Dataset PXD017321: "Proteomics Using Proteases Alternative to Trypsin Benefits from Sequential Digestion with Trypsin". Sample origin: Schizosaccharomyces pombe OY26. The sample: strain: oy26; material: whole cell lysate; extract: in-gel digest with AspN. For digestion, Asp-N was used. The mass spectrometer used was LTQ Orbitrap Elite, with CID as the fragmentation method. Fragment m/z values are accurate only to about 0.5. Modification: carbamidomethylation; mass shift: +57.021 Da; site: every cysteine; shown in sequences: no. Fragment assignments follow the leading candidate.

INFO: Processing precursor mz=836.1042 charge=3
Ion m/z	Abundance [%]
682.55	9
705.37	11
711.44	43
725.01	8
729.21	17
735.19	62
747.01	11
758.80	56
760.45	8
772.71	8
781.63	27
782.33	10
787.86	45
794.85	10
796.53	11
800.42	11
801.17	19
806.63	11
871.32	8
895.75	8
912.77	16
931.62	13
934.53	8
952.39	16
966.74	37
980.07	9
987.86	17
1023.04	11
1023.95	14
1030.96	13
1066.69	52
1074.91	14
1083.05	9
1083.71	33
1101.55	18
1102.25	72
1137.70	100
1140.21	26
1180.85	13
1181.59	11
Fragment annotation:
  912.77 y19²⁺
  1083.05 y22²⁺ +NNL
  952.39 b9
  711.44 b20³⁺
  1101.55 b21²⁺ +A
  758.80 b22³⁺ +A
  1180.85 b23²⁺ +S
  787.86 b23³⁺
  934.53 b9-H2O
Candidate: DLINNLGVIAKSGTKQFMEAAASGA
ID confidence: probable
Formula: C108H180N30O36S
Theoretical neutral mass: 2505.2897 Da
Precursor mass error: +0.4 ppm
Matched intensity: 25%
Source protein: Heat shock protein 90 homolog (swo1, P41887)